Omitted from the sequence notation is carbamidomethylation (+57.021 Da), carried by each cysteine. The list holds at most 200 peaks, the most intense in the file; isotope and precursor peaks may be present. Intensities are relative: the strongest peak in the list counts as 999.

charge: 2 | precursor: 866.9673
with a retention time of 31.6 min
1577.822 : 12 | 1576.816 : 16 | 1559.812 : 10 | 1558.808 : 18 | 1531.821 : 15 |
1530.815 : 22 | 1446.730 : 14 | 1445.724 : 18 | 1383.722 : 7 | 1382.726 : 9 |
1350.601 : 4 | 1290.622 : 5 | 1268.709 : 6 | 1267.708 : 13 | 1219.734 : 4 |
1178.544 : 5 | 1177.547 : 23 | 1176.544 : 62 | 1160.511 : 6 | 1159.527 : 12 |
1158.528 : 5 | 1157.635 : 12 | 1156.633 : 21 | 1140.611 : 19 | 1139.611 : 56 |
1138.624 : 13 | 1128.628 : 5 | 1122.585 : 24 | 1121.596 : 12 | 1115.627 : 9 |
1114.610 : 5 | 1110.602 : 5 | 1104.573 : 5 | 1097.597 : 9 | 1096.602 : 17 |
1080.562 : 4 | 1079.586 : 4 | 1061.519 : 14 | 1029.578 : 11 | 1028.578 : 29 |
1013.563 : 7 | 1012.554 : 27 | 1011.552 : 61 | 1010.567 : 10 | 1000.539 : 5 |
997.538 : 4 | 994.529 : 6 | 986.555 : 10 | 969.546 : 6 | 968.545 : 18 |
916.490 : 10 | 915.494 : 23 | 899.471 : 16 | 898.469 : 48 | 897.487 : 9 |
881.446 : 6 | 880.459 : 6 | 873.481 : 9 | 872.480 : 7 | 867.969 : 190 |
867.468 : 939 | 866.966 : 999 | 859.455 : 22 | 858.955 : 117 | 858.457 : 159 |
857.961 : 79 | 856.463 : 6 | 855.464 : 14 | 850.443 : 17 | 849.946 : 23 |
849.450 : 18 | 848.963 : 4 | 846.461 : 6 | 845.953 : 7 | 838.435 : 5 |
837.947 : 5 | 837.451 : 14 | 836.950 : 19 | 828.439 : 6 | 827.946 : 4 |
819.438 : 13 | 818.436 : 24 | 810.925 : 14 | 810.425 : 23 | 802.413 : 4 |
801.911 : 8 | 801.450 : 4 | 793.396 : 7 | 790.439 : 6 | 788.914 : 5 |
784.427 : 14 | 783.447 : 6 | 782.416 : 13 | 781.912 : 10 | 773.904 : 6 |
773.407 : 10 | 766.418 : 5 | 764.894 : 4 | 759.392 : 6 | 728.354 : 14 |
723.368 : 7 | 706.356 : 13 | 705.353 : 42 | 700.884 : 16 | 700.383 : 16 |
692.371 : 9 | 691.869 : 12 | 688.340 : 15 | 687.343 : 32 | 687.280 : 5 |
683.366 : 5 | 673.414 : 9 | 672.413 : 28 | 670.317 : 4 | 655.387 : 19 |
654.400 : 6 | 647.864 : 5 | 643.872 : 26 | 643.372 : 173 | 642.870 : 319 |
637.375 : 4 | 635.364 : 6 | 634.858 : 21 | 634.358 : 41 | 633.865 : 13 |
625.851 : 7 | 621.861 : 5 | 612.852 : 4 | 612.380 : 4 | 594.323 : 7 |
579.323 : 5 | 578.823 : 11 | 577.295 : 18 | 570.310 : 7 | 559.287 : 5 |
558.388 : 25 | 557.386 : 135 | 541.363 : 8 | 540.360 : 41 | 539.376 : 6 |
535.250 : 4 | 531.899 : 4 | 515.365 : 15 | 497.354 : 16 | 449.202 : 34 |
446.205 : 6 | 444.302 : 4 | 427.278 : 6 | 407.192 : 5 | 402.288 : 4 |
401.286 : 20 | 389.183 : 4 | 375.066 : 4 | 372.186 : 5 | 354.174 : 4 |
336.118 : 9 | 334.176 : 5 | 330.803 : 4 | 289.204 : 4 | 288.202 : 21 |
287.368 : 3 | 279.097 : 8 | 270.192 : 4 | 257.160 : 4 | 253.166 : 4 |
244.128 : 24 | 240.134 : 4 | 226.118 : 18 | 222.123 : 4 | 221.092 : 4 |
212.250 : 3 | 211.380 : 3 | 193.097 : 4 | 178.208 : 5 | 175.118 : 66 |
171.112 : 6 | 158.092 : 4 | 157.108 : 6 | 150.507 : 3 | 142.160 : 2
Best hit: LGYDKQLNEDLRIR 99%
Modifications: none
Chemical formula: C75H125N23O24
Precursor mass error: -3.9 ppm
Matched intensity: 88%
Protein: Porin (Fjoh_1779, A5FJ03)
Position in protein: 255-268
Peak identities: 157.108 -> y1-H2O+, 158.092 -> y1-NH3+, 171.112 -> b2+, 175.118 -> y1+, 193.097 -> int(GY-CO), 221.092 -> int(GY), 244.128 -> int(DK), 257.160 -> int(KQ), 270.192 -> y2-H2O+, 279.097 -> int(YD), 288.202 -> y2+, 289.204 -> y2+ isotope, 334.176 -> b3+, 336.118 -> int(GYD), 372.186 -> int(DKQ), 407.192 -> int(YDK), 427.278 -> y3-NH3+, 444.302 -> y3+, 449.202 -> b4+, 535.250 -> int(YDKQ), 539.376 -> y4-H2O+, 540.360 -> y4-NH3+, 541.363 -> y4-NH3+ isotope, 557.386 -> y4+, 558.388 -> y4+ isotope, 559.287 -> b5-H2O+, 570.310 -> y9-NH3++, 577.295 -> b5+, 578.823 -> y9++, 579.323 -> y9++ isotope, 633.865 -> y10-H2O++, 634.358 -> y10-NH3++, 634.858 -> y10-NH3++ isotope, 635.364 -> y10-NH3++ 2nd isotope, 642.870 -> y10++, 643.372 -> y10++ isotope, 643.872 -> y10++ 2nd isotope, 654.400 -> y5-H2O+, 655.387 -> y5-NH3+, 672.413 -> y5+, 673.414 -> y5+ isotope, 687.343 -> b6-H2O+, 691.869 -> y11-NH3++, 692.371 -> y11-NH3++ isotope, 700.383 -> y11++, 700.884 -> y11++ isotope, 705.353 -> b6+, 706.356 -> b6+ isotope, 723.368 -> b12++, 773.407 -> y12-NH3++, 773.904 -> y12-NH3++ isotope, 781.912 -> y12++, 782.416 -> y12++ isotope, 783.447 -> y6-H2O+, 784.427 -> y6-NH3+, 790.439 -> a7+, 801.450 -> y6+, 801.911 -> y13-NH3++, 802.413 -> y13-NH3++ isotope, 810.425 -> y13++, 810.925 -> y13++ isotope, 818.436 -> b7+, 819.438 -> b7+ isotope, 857.961 -> parent-H2O++, 858.457 -> parent-NH3++, 858.955 -> parent-NH3++ isotope, 859.455 -> parent-NH3++ 2nd isotope, 866.966 -> parent++, 867.468 -> parent++ isotope, 867.969 -> parent++ 2nd isotope, 897.487 -> y7-H2O+, 898.469 -> y7-NH3+, 899.471 -> y7-NH3+ isotope, 915.494 -> y7+, 916.490 -> y7+ isotope, 1010.567 -> y8-H2O+, 1011.552 -> y8-NH3+, 1012.554 -> y8-NH3+ isotope, 1013.563 -> y8-NH3+ 2nd isotope, 1028.578 -> y8+, 1029.578 -> y8+ isotope, 1061.519 -> b9+, 1138.624 -> y9-H2O+, 1139.611 -> y9-NH3+, 1140.611 -> y9-NH3+ isotope, 1156.633 -> y9+, 1157.635 -> y9+ isotope, 1158.528 -> b10-H2O+, 1159.527 -> b10-NH3+, 1176.544 -> b10+, 1177.547 -> b10+ isotope, 1178.544 -> b10+ 2nd isotope, 1267.708 -> y10-NH3+, 1268.709 -> y10-NH3+ isotope, 1382.726 -> y11-NH3+, 1383.722 -> y11-NH3+ isotope, 1445.724 -> b12+, 1446.730 -> b12+ isotope, 1530.815 -> a13+, 1531.821 -> a13+ isotope, 1558.808 -> b13+, 1559.812 -> b13+ isotope

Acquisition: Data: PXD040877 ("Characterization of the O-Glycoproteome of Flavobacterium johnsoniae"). Sample species: Flavobacterium johnsoniae UW101. Conditions of this sample: strain: UW101; extract: SDS-PAGE gel bands, trypsin digest. The proteins underwent trypsin digestion. Spectrometer: Orbitrap Fusion Lumos.